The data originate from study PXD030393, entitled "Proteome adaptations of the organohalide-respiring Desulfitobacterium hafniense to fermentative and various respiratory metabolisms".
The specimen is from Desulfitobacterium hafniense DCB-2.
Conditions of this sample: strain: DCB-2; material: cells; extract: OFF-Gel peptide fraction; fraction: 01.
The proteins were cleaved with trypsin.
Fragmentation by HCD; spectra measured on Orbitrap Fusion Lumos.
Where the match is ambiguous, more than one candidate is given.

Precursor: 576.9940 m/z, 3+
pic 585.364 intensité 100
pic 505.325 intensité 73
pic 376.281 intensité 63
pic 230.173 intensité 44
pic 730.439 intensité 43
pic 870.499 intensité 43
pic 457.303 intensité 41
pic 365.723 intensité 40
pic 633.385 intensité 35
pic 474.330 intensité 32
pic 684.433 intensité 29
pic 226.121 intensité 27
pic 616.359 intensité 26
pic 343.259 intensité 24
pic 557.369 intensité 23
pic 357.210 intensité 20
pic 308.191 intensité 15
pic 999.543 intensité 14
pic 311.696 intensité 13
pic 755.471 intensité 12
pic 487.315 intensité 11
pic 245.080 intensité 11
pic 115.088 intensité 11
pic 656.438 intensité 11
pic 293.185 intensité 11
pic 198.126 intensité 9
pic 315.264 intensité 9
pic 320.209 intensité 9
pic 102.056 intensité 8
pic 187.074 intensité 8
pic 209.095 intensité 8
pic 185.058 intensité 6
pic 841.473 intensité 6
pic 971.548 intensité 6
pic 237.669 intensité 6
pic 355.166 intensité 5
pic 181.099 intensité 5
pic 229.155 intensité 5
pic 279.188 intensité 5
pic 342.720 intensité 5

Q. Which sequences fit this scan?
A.
#1 [+229.1629]-LNQVADEPQEK[+229.1629] (secure, 99%)

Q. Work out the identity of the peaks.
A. imm(E) (102.056) | int. AD (187.074) | int. PQ-CO (198.126) | int. PQ (226.121) | whole tag (230.173) | int. DE (245.080) | y3-H2O++ (308.191) | a1 (315.264) | b1 (343.259) | int. EPQ (355.166) | y4-NH3++ (357.210) | y4++ (365.723) | y1 (376.281) | b2 (457.303) | y2-H2O (487.315) | y2 (505.325) | a3 (557.369) | b3 (585.364) | y3-NH3 (616.359) | y3 (633.385) | a4 (656.438) | b4 (684.433) | y4 (730.439) | b5 (755.471) | y5-H2O (841.473) | b6 (870.499) | a7 (971.548) | b7 (999.543)